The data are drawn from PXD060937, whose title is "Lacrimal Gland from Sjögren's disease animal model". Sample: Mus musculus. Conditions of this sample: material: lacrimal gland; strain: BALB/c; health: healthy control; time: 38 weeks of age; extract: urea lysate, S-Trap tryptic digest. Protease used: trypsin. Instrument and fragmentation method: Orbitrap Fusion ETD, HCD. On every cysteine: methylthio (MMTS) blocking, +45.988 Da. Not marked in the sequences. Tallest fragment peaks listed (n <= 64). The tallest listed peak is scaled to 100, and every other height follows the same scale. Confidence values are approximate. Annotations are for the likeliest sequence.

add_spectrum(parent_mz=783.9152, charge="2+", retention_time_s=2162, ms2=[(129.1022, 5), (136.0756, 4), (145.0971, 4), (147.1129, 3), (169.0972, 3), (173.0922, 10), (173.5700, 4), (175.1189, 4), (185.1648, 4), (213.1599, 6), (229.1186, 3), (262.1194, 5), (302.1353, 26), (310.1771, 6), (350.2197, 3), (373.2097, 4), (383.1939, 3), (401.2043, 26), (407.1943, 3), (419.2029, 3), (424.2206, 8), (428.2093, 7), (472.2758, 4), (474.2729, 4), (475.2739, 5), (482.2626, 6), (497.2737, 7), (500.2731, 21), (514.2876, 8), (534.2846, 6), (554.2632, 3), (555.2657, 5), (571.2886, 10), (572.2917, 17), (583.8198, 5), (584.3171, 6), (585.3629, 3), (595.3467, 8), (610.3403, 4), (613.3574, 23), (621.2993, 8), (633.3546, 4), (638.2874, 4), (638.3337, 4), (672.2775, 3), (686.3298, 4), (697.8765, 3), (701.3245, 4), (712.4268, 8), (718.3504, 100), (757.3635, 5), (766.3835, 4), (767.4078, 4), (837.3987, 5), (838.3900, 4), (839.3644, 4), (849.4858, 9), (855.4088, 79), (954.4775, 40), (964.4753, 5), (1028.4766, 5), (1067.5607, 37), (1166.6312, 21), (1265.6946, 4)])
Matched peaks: 175.1189 y1, 621.2993 y7, 718.3504 y8, 855.4088 y9, 428.2093 y9++, 954.4775 y10, 1067.5607 y11, 534.2846 y11++, 1166.6312 y12, 583.8198 y12++, 1265.6946 y13, 633.3546 y13++, 697.8765 y14++, 173.0922 b2, 302.1353 b3, 401.2043 b4, 500.2731 b5, 613.3574 b6, 712.4268 b7, 849.4858 b8, 701.3245 y8-NH3, 837.3987 y9-H2O, 838.3900 y9-NH3, 419.2029 y9-H2O++, 383.1939 b4-H2O, 482.2626 b5-H2O, 595.3467 b6-H2O, 145.0971 a2, 373.2097 a4, 472.2758 a5, 585.3629 a6, 185.1648 int. VL-CO, 213.1599 int. VL, 229.1186 int. EV, 350.2197 int. LVH, 584.3171 y12++ isotope
Match: TAEVVLVHPGGGSTSR
Match confidence: 99%
Modified residues: none
Calculated mass: 1565.8162 Da
Mass error: -0.2 ppm
Share of listed intensity explained: 78%
Bond coverage: 9 of 15
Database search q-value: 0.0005
From protein: Dolichyl-diphosphooligosaccharide--protein glycosyltransferase subunit 1 (Rpn1, Q91YQ5)
Protein positions: 51-66
Species: Mus musculus
Observed mass: 1565.816 Da
Specificity: one end was not made by the enzyme
Order not shown by the fragments: T1-A2, G10-S15